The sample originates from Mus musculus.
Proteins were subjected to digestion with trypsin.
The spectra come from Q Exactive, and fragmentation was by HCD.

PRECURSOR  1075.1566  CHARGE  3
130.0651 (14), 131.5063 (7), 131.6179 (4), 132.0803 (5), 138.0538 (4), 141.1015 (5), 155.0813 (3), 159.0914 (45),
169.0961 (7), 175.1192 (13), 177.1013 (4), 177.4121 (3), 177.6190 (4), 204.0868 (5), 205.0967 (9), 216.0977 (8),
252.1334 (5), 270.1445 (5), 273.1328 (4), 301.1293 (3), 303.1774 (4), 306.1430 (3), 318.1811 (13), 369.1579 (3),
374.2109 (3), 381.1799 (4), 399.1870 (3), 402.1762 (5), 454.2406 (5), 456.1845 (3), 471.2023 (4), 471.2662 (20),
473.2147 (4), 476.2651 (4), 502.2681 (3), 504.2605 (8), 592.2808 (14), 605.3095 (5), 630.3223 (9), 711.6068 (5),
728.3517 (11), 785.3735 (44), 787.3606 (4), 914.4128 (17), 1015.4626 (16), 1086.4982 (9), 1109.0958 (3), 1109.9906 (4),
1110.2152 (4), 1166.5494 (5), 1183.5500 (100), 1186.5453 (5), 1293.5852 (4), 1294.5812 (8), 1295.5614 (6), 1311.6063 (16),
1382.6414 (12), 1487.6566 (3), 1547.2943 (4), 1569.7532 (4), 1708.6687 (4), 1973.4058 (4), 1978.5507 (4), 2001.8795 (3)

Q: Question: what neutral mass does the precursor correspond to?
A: With 1.00728 as the proton mass, (m/z − 1.00728) × 3 = 3222.448 Da.

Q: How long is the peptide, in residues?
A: 29 residues in total.

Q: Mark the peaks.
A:
- 1183.55: y(11)
- 159.09: W immonium
- 785.37: y(7)
- 471.27: y(4)
- 914.41: y(8)
- 1311.61: y(12)
- 1015.46: y(9)
- 592.28: y(11)++
- 175.12: y(1)
- 318.18: b(3)
- 1382.64: y(13)
- 728.35: y(6)
- 1086.50: y(10)
- 205.10: b(2)
- 216.10: int. TN
- 504.26: b(4)
- 1294.58: y(12)-NH3
- 169.10: int. PA
- 252.13: int. PAT-H2O
- 270.14: int. PAT
- 605.31: b(5)
- 402.18: int. TNW
- 141.10: int. PA-CO
- 454.24: y(4)-NH3
- 476.27: a(4)
- 177.10: a(2)
- 1293.59: b(12)
- 303.18: y(2)
- 473.21: int. TNWA
- 273.13: int. NW-CO
- 374.21: y(3)
- 301.13: int. NW
- 155.08: int. GP
- 502.27: int. IWTT
- 399.19: int. PATE

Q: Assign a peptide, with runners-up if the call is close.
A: GFIWTTGDQDTAFTNWAQPATEGPC[Carbamidomethyl]PAQR
Reliability: 99%

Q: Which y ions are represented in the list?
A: y1, y2, y3, y4, y6, y7, y8, y9, y10, y11, y12 and y13.